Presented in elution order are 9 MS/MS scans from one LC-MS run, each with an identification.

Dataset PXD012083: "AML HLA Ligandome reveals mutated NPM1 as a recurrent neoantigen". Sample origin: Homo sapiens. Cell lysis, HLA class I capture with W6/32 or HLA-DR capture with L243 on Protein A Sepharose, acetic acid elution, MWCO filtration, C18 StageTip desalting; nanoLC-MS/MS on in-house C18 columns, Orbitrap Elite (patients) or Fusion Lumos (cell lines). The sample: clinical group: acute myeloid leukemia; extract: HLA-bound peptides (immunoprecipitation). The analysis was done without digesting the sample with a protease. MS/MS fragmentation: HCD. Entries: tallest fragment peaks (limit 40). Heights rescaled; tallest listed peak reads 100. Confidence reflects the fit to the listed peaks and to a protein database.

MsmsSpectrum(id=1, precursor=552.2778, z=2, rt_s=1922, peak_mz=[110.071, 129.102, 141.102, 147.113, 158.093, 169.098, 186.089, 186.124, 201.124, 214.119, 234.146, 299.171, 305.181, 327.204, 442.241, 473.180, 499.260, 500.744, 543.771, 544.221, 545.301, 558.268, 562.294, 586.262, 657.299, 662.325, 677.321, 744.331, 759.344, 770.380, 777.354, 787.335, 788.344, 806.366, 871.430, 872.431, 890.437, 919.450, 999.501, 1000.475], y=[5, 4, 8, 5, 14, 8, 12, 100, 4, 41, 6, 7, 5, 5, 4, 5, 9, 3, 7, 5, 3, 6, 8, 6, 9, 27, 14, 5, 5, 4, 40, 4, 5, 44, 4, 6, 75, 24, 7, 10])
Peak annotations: 147.11 = y1+; 234.15 = y2+; 305.18 = y3+; 442.24 = y4+; 499.26 = y5+; 777.35 = y7+; 890.44 = y8+; 214.12 = b2+; 327.20 = b3+; 129.10 = y1-H2O+; 759.34 = y7-H2O+; 872.43 = y8-H2O+; 186.12 = a2+; 543.77 = precursor-NH3++; 473.18 = int. DYGH; 110.07 = immonium H
Sequence: NVIDYGHASK (firm)
PTMs: none; Molecular formula: C48H74N14O16; Matched intensity: 57%; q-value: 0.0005; Protein match: Zinc finger protein 638 (ZNF638, Q14966); Location: 207-216; Protein's organism: Homo sapiens; Stretches of unproven order: N1-V2, D4-Y5

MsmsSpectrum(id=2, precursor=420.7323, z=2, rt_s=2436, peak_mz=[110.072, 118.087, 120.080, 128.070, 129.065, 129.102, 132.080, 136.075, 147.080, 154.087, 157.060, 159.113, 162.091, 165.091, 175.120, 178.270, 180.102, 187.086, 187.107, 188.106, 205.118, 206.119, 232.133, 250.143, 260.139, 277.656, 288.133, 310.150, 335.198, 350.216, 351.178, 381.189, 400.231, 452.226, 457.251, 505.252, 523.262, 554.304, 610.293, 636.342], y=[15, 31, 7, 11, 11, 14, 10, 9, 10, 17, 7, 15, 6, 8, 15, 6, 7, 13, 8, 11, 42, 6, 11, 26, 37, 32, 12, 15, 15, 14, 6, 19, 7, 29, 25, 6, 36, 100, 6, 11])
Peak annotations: 118.09 = y1+; 205.12 = y2+; 310.15 = b3+; 381.19 = b4+; 452.23 = b5+; 523.26 = b6+; 636.34 = b7+; 187.11 = y2-H2O+; 505.25 = b6-H2O+; 351.18 = int. HAAA; 110.07 = immonium H
Sequence: ATHAAALSV (firm)
PTMs: none; Molecular formula: C36H61N11O12; Matched intensity: 32%; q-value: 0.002; Protein match: Splicing factor, proline- and glutamine-rich (SFPQ, P23246); Location: 367-375; Protein's organism: Homo sapiens; Stretches of unproven order: A1-H3

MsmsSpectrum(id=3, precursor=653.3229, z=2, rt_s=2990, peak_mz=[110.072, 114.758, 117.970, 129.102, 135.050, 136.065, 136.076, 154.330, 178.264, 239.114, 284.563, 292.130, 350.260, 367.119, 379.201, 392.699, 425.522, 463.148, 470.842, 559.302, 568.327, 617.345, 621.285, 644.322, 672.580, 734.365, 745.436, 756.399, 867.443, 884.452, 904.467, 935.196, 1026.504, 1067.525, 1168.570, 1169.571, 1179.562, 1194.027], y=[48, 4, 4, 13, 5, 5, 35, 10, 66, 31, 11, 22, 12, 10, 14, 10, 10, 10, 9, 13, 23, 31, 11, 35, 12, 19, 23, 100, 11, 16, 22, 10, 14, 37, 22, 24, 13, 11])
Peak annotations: 621.29 = y6+; 734.37 = y7+; 904.47 = y9+; 1067.53 = y10+; 1168.57 = y11+; 239.11 = b2+; 644.32 = precursor-H2O++; 110.07 = immonium H; 136.08 = immonium Y; 1169.57 = y11+ iso1
Sequence: HTYGLIMGGSNR (good)
PTMs: none; Molecular formula: C55H88N18O17S; Matched intensity: 37%; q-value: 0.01; Protein match: ATP-dependent RNA helicase DDX18 (DDX18, Q9NVP1); Location: 280-291; Protein's organism: Homo sapiens; Stretches of unproven order: G4-L5, M7-R12

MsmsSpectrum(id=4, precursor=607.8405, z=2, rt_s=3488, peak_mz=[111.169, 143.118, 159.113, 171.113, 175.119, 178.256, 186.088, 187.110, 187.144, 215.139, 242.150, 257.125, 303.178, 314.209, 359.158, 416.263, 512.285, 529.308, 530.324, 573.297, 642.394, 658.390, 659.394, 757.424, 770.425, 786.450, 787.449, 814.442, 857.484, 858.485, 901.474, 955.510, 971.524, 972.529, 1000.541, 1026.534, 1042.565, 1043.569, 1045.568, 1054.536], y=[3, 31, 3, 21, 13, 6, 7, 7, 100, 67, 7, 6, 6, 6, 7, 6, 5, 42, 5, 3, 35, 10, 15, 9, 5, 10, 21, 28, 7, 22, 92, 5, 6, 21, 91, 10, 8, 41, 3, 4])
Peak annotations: 175.12 = y1+; 529.31 = y5+; 642.39 = y6+; 757.42 = y7+; 814.44 = y8+; 901.47 = y9+; 1000.54 = y10+; 215.14 = b2+; 314.21 = b3+; 512.29 = y5-NH3+; 187.14 = a2+; 159.11 = int. VS-CO; 187.11 = int. VS; 359.16 = int. VSGD
Sequence: TIVSGDIPGTVR (firm)
PTMs: none; Molecular formula: C52H91N15O18; Matched intensity: 64%; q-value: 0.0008; Protein match: Intermembrane lipid transfer protein VPS13B (VPS13B, Q7Z7G8); Location: 1090-1101; Protein's organism: Homo sapiens; Stretches of unproven order: T1-I2, P8-V11

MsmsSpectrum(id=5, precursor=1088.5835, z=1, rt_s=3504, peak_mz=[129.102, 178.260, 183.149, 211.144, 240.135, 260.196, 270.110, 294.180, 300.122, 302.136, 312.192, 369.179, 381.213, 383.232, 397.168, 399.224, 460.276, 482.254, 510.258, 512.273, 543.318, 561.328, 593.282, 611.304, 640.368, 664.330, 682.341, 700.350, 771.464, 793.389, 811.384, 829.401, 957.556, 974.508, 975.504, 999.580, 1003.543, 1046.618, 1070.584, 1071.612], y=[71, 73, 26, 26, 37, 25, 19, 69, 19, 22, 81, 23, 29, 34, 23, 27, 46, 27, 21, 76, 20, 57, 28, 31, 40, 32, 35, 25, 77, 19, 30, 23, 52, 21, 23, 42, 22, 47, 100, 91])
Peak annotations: 260.20 = y2+; 460.28 = y4+; 561.33 = y5+; 771.46 = y7+; 700.35 = b7+; 829.40 = b8+; 543.32 = y5-H2O+; 510.26 = b5-H2O+; 611.30 = b6-H2O+; 682.34 = b7-H2O+; 811.38 = b8-H2O+; 1070.58 = precursor-H2O+; 294.18 = int. PLT-H2O; 302.14 = int. TAE; 312.19 = int. PLT; 383.23 = int. PLTA; 399.22 = int. TSPL; 512.27 = int. PLTAE; 640.37 = int. PLTAEK
Sequence: ETSPLTAEKL (firm)
PTMs: none; Molecular formula: C47H81N11O18; Matched intensity: 53%; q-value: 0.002; Protein match: G1/S-specific cyclin-D2 (CCND2, P30279); Location: 114-123; Protein's organism: Homo sapiens; Stretches of unproven order: E1-S3, P4-L5, K9-L10

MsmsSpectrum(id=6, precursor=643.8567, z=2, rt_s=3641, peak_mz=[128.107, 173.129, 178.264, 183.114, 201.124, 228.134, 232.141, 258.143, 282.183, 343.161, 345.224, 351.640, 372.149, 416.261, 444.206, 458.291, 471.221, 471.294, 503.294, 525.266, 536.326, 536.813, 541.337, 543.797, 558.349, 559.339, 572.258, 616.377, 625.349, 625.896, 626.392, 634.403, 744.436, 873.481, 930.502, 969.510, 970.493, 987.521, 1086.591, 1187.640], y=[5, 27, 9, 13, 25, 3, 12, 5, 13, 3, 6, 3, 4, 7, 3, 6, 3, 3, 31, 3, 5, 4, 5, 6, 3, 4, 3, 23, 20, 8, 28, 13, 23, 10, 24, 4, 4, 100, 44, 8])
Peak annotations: 232.14 = y2+; 345.22 = y3+; 416.26 = y4+; 503.29 = y5+; 616.38 = y6+; 744.44 = y7+; 873.48 = y8+; 930.50 = y9+; 987.52 = y10+; 1086.59 = y11+; 543.80 = y11++; 1187.64 = y12+; 201.12 = b2+; 969.51 = y10-H2O+; 970.49 = y10-NH3+; 183.11 = b2-H2O+; 282.18 = b3-H2O+; 525.27 = b6-H2O+; 173.13 = a2+; 258.14 = int. TVG; 343.16 = int. VGGE; 372.15 = int. GGEQ
Sequence: VTVGGEQISAIGR (firm)
PTMs: none; Molecular formula: C54H95N17O19; Matched intensity: 76%; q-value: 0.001; Protein match: D-aminoacyl-tRNA deacylase 1 (DTD1, Q8TEA8); Location: 13-25; Protein's organism: Homo sapiens; Stretches of unproven order: G12-R13

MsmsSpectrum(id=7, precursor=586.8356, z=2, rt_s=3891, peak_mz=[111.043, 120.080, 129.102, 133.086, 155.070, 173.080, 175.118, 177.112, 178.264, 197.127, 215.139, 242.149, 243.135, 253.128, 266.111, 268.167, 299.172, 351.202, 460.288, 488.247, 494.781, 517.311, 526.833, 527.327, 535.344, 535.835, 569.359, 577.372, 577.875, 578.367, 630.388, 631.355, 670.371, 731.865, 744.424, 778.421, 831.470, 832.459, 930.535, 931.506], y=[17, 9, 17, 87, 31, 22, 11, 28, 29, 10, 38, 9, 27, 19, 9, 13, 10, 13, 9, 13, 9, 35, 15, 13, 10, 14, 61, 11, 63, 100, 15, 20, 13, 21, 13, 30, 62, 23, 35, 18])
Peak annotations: 175.12 = y1+; 460.29 = y4+; 517.31 = y5+; 630.39 = y6+; 744.42 = y7+; 831.47 = y8+; 930.54 = y9+; 243.14 = b2+; 215.14 = a2+
Sequence: ELVSNLGTIAR (firm)
PTMs: none; Molecular formula: C50H89N15O17; Matched intensity: 24%; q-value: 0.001; Protein match: Heat shock protein 75 kDa, mitochondrial (TRAP1, Q12931); Location: 167-177; Protein's organism: Homo sapiens; Stretches of unproven order: E1-L2, T8-A10

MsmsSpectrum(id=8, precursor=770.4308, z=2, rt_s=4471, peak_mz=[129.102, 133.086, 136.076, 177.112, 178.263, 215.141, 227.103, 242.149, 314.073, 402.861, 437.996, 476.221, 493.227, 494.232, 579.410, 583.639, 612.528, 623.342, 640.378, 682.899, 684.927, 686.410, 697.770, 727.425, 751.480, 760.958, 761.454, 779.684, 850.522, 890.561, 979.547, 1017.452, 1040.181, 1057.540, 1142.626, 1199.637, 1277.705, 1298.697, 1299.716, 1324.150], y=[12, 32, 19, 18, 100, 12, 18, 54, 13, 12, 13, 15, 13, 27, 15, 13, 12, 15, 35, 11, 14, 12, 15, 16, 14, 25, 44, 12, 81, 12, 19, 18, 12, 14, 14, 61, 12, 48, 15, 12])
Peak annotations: 640.38 = y6+; 850.52 = y8+; 979.55 = y9+; 1142.63 = y10+; 1199.64 = y11+; 1298.70 = y12+; 242.15 = b2+; 623.34 = y6-NH3+; 136.08 = immonium Y
Sequence: IQVGYEPLPPTIGR (good)
PTMs: none; Molecular formula: C71H114N18O20; Matched intensity: 37%; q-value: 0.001; Protein match: Mitochondrial carrier homolog 2 (MTCH2, Q9Y6C9); Location: 28-41; Protein's organism: Homo sapiens; Stretches of unproven order: I1-Q2, P7-L8, P9-R14

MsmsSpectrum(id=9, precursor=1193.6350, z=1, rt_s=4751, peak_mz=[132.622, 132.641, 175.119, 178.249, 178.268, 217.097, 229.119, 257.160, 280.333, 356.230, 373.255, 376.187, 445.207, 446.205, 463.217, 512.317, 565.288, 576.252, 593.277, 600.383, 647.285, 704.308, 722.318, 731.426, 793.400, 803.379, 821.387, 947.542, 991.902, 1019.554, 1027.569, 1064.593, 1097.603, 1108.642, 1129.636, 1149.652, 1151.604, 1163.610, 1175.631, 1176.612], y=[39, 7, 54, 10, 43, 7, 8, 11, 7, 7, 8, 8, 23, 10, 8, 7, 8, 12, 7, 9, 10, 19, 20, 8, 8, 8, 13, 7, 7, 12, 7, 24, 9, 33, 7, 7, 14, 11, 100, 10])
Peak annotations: 175.12 = y1+; 373.26 = y3+; 600.38 = y6+; 731.43 = y7+; 1064.59 = y10+; 229.12 = b2+; 376.19 = b3+; 463.22 = b4+; 722.32 = b7+; 821.39 = b8+; 512.32 = y5-NH3+; 576.25 = b5-H2O+; 647.29 = b6-H2O+; 704.31 = b7-H2O+; 803.38 = b8-H2O+; 1175.63 = precursor-H2O+; 1176.61 = precursor-NH3+
Sequence: EVFSMAGVVVR (firm)
PTMs: none; Molecular formula: C53H88N14O15S; Matched intensity: 52%; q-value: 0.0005; Protein match: Heterogeneous nuclear ribonucleoprotein M (HNRNPM, P52272); Location: 222-232; Protein's organism: Homo sapiens; Stretches of unproven order: A6-G7